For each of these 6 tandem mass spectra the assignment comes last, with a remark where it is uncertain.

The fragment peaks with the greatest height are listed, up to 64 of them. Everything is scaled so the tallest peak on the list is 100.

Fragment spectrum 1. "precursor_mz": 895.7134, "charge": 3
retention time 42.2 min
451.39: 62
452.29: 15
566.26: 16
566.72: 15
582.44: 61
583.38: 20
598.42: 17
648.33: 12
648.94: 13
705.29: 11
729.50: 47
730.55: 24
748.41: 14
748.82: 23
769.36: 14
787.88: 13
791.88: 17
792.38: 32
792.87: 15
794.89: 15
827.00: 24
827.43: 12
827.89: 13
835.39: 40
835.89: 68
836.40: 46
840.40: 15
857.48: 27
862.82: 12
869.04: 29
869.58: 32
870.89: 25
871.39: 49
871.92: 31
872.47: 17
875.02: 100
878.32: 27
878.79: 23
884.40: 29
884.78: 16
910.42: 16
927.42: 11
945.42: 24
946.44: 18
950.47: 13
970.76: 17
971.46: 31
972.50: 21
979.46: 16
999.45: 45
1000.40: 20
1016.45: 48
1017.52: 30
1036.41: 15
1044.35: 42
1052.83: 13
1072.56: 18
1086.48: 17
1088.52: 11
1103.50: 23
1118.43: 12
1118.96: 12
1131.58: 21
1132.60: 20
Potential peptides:
1. QHMDSSTSAASSSNYC[Carbamidomethyl]NQM[Oxidation]MK[TMTpro] 75%
2. QHMDSSTSAASSSNYC[Carbamidomethyl]NQMM[Oxidation]K[TMTpro] 25%
Too few site-determining ions to place the modification firmly.
Taxon: Bos taurus
Peak assignments, taking the likeliest candidate:
451.39: 62 <y1>
452.29: 15 <y1 M+1>
566.26: 16 <?>
566.72: 15 <?>
582.44: 61 <y2>
583.38: 20 <y2 M+1>
598.42: 17 <?>
648.33: 12 <?>
648.94: 13 <?>
705.29: 11 <?>
729.50: 47 <y3>
730.55: 24 <y3 M+1>
748.41: 14 <y9 2+>
748.82: 23 <?>
769.36: 14 <?>
787.88: 13 <?>
791.88: 17 <y10 2+>
792.38: 32 <?>
792.87: 15 <?>
794.89: 15 <?>
827.00: 24 <?>
827.43: 12 <?>
827.89: 13 <?>
835.39: 40 <y11 2+>
835.89: 68 <?>
836.40: 46 <?>
840.40: 15 <?>
857.48: 27 <y4>
862.82: 12 <?>
869.04: 29 <?>
869.58: 32 <?>
870.89: 25 <y12 2+>
871.39: 49 <?>
871.92: 31 <?>
872.47: 17 <?>
875.02: 100 <?>
878.32: 27 <?>
878.79: 23 <?>
884.40: 29 <?>
884.78: 16 <?>
910.42: 16 <?>
927.42: 11 <b9-H2O>
945.42: 24 <b9>
946.44: 18 <b9 M+1>
950.47: 13 <?>
970.76: 17 <?>
971.46: 31 <y5>
972.50: 21 <y5 M+1>
979.46: 16 <?>
999.45: 45 <?>
1000.40: 20 <?>
1016.45: 48 <b10>
1017.52: 30 <b10 M+1>
1036.41: 15 <?>
1044.35: 42 <y16 2+>
1052.83: 13 <?>
1072.56: 18 <?>
1086.48: 17 <?>
1088.52: 11 <?>
1103.50: 23 <b11>
1118.43: 12 <?>
1118.96: 12 <?>
1131.58: 21 <y6>
1132.60: 20 <?>

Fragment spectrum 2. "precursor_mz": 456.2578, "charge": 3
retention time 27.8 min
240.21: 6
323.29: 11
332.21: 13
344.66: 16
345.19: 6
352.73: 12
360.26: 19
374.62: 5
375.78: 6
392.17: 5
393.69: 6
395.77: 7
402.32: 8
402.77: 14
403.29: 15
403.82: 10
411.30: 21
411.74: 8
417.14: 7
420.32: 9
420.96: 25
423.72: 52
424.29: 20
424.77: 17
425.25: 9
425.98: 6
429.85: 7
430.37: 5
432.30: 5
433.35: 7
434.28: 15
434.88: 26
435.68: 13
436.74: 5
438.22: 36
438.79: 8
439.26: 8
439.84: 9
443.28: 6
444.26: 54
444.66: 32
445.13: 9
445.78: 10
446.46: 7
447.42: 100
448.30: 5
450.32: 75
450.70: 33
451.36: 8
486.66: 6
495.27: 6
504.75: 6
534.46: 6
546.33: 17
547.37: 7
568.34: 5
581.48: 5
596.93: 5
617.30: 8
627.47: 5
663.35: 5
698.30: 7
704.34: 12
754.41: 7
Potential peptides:
1. K[TMTpro]TESASVQGR 45%
2. [TMTpro]-KTESASVQGR 25%
Too few site-determining ions to place the modification firmly.
Peak assignments, taking the likeliest candidate:
240.21: 6 <?>
323.29: 11 <?>
332.21: 13 <b3 2+>
344.66: 16 <?>
345.19: 6 <?>
352.73: 12 <y7 2+>
360.26: 19 <y3>
374.62: 5 <?>
375.78: 6 <?>
392.17: 5 <?>
393.69: 6 <?>
395.77: 7 <?>
402.32: 8 <b5-H2O 2+>
402.77: 14 <?>
403.29: 15 <?>
403.82: 10 <?>
411.30: 21 <b5 2+>
411.74: 8 <?>
417.14: 7 <?>
420.32: 9 <?>
420.96: 25 <?>
423.72: 52 <?>
424.29: 20 <?>
424.77: 17 <?>
425.25: 9 <?>
425.98: 6 <?>
429.85: 7 <?>
430.37: 5 <?>
432.30: 5 <?>
433.35: 7 <?>
434.28: 15 <?>
434.88: 26 <?>
435.68: 13 <?>
436.74: 5 <?>
438.22: 36 <?>
438.79: 8 <?>
439.26: 8 <?>
439.84: 9 <?>
443.28: 6 <?>
444.26: 54 <?>
444.66: 32 <?>
445.13: 9 <?>
445.78: 10 <?>
446.46: 7 <?>
447.42: 100 <?>
448.30: 5 <?>
450.32: 75 <p-H2O 3+>
450.70: 33 <?>
451.36: 8 <?>
486.66: 6 <?>
495.27: 6 <?>
504.75: 6 <?>
534.46: 6 <b2>
546.33: 17 <y5>
547.37: 7 <y5 M+1>
568.34: 5 <b8 2+>
581.48: 5 <?>
596.93: 5 <b9 2+>
617.30: 8 <y6>
627.47: 5 <?>
663.35: 5 <b3>
698.30: 7 <?>
704.34: 12 <y7>
754.41: 7 <?>

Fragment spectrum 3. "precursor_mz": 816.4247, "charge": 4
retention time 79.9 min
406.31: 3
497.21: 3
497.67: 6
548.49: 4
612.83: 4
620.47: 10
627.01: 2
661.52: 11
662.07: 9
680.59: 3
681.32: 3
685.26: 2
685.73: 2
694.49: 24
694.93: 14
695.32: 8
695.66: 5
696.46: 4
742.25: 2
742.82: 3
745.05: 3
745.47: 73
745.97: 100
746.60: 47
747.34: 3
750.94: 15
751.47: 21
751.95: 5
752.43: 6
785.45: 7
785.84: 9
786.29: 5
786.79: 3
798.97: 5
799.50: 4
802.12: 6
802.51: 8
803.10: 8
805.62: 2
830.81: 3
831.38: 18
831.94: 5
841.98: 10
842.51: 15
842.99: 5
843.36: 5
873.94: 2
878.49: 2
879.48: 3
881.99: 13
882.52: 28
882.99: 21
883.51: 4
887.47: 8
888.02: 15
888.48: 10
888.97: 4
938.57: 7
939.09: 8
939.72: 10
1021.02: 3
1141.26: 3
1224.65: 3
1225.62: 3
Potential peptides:
1. [TMTpro]-TTLSN[Deamidated]GGC[Carbamidomethyl]QYLC[Carbamidomethyl]LPAPQINPHSPK[TMTpro] 85%
Modified residues: a TMTpro tag on the N-terminus, deamidation on N5, carbamidomethylation on C8, carbamidomethylation on C12 and a TMTpro tag on K24 | Molecular formula: C130[13C]14H230N34[15N]4O43S2 | Precursor error: -2.3 ppm | Matched intensity: 29% | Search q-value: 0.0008 | Taxon: Homo sapiens
Peak assignments:
406.31: 3 <b1>
497.21: 3 <?>
497.67: 6 <?>
548.49: 4 <y2>
612.83: 4 <?>
620.47: 10 <b3>
627.01: 2 <?>
661.52: 11 <y9 2+>
662.07: 9 <?>
680.59: 3 <?>
681.32: 3 <?>
685.26: 2 <?>
685.73: 2 <?>
694.49: 24 <b10 2+>
694.93: 14 <?>
695.32: 8 <?>
695.66: 5 <?>
696.46: 4 <?>
742.25: 2 <?>
742.82: 3 <?>
745.05: 3 <?>
745.47: 73 <y11 2+>
745.97: 100 <?>
746.60: 47 <?>
747.34: 3 <?>
750.94: 15 <b11 2+>
751.47: 21 <?>
751.95: 5 <?>
752.43: 6 <?>
785.45: 7 <?>
785.84: 9 <?>
786.29: 5 <?>
786.79: 3 <?>
798.97: 5 <?>
799.50: 4 <?>
802.12: 6 <y12 2+>
802.51: 8 <?>
803.10: 8 <?>
805.62: 2 <?>
830.81: 3 <?>
831.38: 18 <b12 2+>
831.94: 5 <?>
841.98: 10 <?>
842.51: 15 <?>
842.99: 5 <?>
843.36: 5 <?>
873.94: 2 <?>
878.49: 2 <?>
879.48: 3 <b6>
881.99: 13 <y13 2+ or y21 3+>
882.52: 28 <?>
882.99: 21 <?>
883.51: 4 <?>
887.47: 8 <b13 2+>
888.02: 15 <?>
888.48: 10 <?>
888.97: 4 <?>
938.57: 7 <y14 2+>
939.09: 8 <?>
939.72: 10 <?>
1021.02: 3 <?>
1141.26: 3 <?>
1224.65: 3 <?>
1225.62: 3 <?>

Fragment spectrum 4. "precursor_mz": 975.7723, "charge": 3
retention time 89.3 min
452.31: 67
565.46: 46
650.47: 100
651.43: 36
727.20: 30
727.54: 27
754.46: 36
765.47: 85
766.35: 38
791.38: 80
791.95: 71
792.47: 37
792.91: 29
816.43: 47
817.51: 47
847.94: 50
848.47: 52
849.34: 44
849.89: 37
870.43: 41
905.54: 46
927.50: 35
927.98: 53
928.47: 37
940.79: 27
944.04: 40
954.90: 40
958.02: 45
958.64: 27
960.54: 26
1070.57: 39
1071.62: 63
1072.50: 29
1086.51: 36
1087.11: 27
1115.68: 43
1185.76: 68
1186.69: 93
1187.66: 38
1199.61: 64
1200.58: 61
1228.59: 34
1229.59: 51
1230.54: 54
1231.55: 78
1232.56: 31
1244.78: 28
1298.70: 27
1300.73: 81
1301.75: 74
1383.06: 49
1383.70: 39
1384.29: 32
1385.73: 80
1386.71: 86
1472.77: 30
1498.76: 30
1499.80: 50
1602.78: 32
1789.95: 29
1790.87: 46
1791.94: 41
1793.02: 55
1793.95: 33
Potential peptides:
1. [TMTpro]-FGFC[Carbamidomethyl]PMAAHEEIC[Carbamidomethyl]TTN[Deamidated]EGVMYR 50%
2. [TMTpro]-FGFC[Carbamidomethyl]PMAAHEEIC[Carbamidomethyl]TTNEGVMYR as its M+1 isotope 40%
A deamidated peptide is hard to tell from a heavier isotope of the unmodified one.
Taxon: Homo sapiens
Peak assignments, taking the likeliest candidate:
452.31: 67 <b1>
565.46: 46 <?>
650.47: 100 <?>
651.43: 36 <?>
727.20: 30 <?>
727.54: 27 <?>
754.46: 36 <y6>
765.47: 85 <?>
766.35: 38 <?>
791.38: 80 <b11 2+>
791.95: 71 <?>
792.47: 37 <?>
792.91: 29 <?>
816.43: 47 <b4>
817.51: 47 <?>
847.94: 50 <b12 2+>
848.47: 52 <?>
849.34: 44 <?>
849.89: 37 <?>
870.43: 41 <y14 2+>
905.54: 46 <?>
927.50: 35 <?>
927.98: 53 <b13 2+>
928.47: 37 <?>
940.79: 27 <?>
944.04: 40 <?>
954.90: 40 <?>
958.02: 45 <?>
958.64: 27 <?>
960.54: 26 <?>
1070.57: 39 <?>
1071.62: 63 <y9>
1072.50: 29 <y9 M+1>
1086.51: 36 <b16 2+>
1087.11: 27 <?>
1115.68: 43 <b7>
1185.76: 68 <?>
1186.69: 93 <b8>
1187.66: 38 <b8 M+1>
1199.61: 64 <?>
1200.58: 61 <?>
1228.59: 34 <?>
1229.59: 51 <?>
1230.54: 54 <?>
1231.55: 78 <y10>
1232.56: 31 <y10 M+1>
1244.78: 28 <?>
1298.70: 27 <?>
1300.73: 81 <?>
1301.75: 74 <?>
1383.06: 49 <?>
1383.70: 39 <?>
1384.29: 32 <?>
1385.73: 80 <?>
1386.71: 86 <?>
1472.77: 30 <?>
1498.76: 30 <?>
1499.80: 50 <?>
1602.78: 32 <y13>
1789.95: 29 <?>
1790.87: 46 <?>
1791.94: 41 <?>
1793.02: 55 <?>
1793.95: 33 <?>

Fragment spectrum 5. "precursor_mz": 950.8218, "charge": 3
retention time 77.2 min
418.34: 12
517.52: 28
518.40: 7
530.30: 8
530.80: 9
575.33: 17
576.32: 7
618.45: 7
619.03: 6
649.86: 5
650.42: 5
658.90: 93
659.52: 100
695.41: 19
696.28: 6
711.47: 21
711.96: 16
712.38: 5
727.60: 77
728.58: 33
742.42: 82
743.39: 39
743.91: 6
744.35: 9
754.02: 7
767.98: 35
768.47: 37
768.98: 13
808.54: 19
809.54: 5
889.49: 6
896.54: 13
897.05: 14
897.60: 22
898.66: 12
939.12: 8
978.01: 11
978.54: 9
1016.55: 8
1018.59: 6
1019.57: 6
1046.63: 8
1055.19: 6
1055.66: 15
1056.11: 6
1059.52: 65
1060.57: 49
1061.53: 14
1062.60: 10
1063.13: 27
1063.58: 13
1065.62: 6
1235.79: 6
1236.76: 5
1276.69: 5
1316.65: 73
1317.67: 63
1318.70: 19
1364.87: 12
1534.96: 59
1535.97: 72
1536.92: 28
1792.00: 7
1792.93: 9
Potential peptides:
1. [TMTpro]-IVPLP[Oxidation]GPP[Oxidation]GAEGLP[Oxidation]GSP[Oxidation]GFP[Oxidation]GPQGDR 35%
Peak assignments:
418.34: 12 <b1>
517.52: 28 <b2>
518.40: 7 <b2 M+1>
530.30: 8 <y10 2+>
530.80: 9 <?>
575.33: 17 <?>
576.32: 7 <?>
618.45: 7 <b10 2+>
619.03: 6 <?>
649.86: 5 <y13-H2O 2+>
650.42: 5 <?>
658.90: 93 <y13 2+>
659.52: 100 <?>
695.41: 19 <?>
696.28: 6 <?>
711.47: 21 <b12 2+>
711.96: 16 <?>
712.38: 5 <?>
727.60: 77 <b4>
728.58: 33 <b4 M+1>
742.42: 82 <y7>
743.39: 39 <y7 M+1>
743.91: 6 <y15 2+>
744.35: 9 <?>
754.02: 7 <?>
767.98: 35 <b13 2+>
768.47: 37 <?>
768.98: 13 <?>
808.54: 19 <y16 2+>
809.54: 5 <?>
889.49: 6 <y8>
896.54: 13 <b16 2+>
897.05: 14 <?>
897.60: 22 <b6>
898.66: 12 <b6 M+1>
939.12: 8 <?>
978.01: 11 <?>
978.54: 9 <?>
1016.55: 8 <?>
1018.59: 6 <?>
1019.57: 6 <?>
1046.63: 8 <?>
1055.19: 6 <b19 2+>
1055.66: 15 <?>
1056.11: 6 <?>
1059.52: 65 <y10>
1060.57: 49 <y10 M+1>
1061.53: 14 <?>
1062.60: 10 <?>
1063.13: 27 <?>
1063.58: 13 <?>
1065.62: 6 <?>
1235.79: 6 <b10>
1236.76: 5 <b10 M+1>
1276.69: 5 <?>
1316.65: 73 <y13>
1317.67: 63 <y13 M+1>
1318.70: 19 <?>
1364.87: 12 <b11>
1534.96: 59 <b13>
1535.97: 72 <?>
1536.92: 28 <?>
1792.00: 7 <b16>
1792.93: 9 <b16 M+1>

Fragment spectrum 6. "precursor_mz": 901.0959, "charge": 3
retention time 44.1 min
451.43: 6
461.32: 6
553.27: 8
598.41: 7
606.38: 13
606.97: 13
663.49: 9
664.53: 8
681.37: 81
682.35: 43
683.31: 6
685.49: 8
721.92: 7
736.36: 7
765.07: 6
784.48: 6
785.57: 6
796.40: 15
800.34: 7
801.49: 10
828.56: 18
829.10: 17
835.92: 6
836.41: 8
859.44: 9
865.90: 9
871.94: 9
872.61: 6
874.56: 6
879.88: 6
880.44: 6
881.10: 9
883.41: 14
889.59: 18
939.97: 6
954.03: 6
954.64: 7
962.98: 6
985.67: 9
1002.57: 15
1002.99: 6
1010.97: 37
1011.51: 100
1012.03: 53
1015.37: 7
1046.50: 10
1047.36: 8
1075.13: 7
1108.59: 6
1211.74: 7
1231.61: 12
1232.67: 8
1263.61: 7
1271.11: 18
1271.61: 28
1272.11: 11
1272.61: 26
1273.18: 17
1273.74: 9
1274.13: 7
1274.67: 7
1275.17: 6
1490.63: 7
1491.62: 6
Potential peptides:
1. [TMTpro]-RPGGEPSPEGTTGQSYN[Deamidated]QYSQR 99%
Modified residues: a TMTpro tag on the N-terminus and deamidation on N17 | Molecular formula: C107[13C]7H174N32[15N]2O42 | Precursor error: -1.5 ppm | Matched intensity: 39% | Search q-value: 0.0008 | Taxon: Homo sapiens
Peak assignments:
451.43: 6 <?>
461.32: 6 <b1>
553.27: 8 <y4>
598.41: 7 <b3-NH3>
606.38: 13 <b9 2+>
606.97: 13 <?>
663.49: 9 <?>
664.53: 8 <?>
681.37: 81 <y5>
682.35: 43 <y5 M+1>
683.31: 6 <?>
685.49: 8 <b11 2+>
721.92: 7 <?>
736.36: 7 <?>
765.07: 6 <?>
784.48: 6 <b5-NH3>
785.57: 6 <?>
796.40: 15 <y6>
800.34: 7 <?>
801.49: 10 <b5>
828.56: 18 <b14 2+>
829.10: 17 <?>
835.92: 6 <?>
836.41: 8 <?>
859.44: 9 <?>
865.90: 9 <?>
871.94: 9 <b15 2+>
872.61: 6 <?>
874.56: 6 <?>
879.88: 6 <?>
880.44: 6 <b6-H2O>
881.10: 9 <?>
883.41: 14 <?>
889.59: 18 <?>
939.97: 6 <?>
954.03: 6 <?>
954.64: 7 <?>
962.98: 6 <?>
985.67: 9 <b7>
1002.57: 15 <?>
1002.99: 6 <?>
1010.97: 37 <b17 2+>
1011.51: 100 <?>
1012.03: 53 <?>
1015.37: 7 <?>
1046.50: 10 <y8>
1047.36: 8 <y8 M+1>
1075.13: 7 <b18 2+>
1108.59: 6 <?>
1211.74: 7 <b9>
1231.61: 12 <y10>
1232.67: 8 <y10 M+1>
1263.61: 7 <?>
1271.11: 18 <?>
1271.61: 28 <?>
1272.11: 11 <?>
1272.61: 26 <?>
1273.18: 17 <?>
1273.74: 9 <?>
1274.13: 7 <?>
1274.67: 7 <?>
1275.17: 6 <?>
1490.63: 7 <y13>
1491.62: 6 <y13 M+1>

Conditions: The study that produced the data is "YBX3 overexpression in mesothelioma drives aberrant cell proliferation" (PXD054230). The material is from Homo sapiens. Conditions of this sample: material: cultured cells; extract: OOPS interface (RNA-bound proteins); mixed conditions: mesothelioma patient-derived cell lines 7T, 8T, 13T and healthy primary control cells. The enzyme used for digestion was trypsin. The instrument in this experiment was Orbitrap Fusion Lumos; ions were fragmented by CID. The fragment scans are low resolution (about ±0.5 m/z).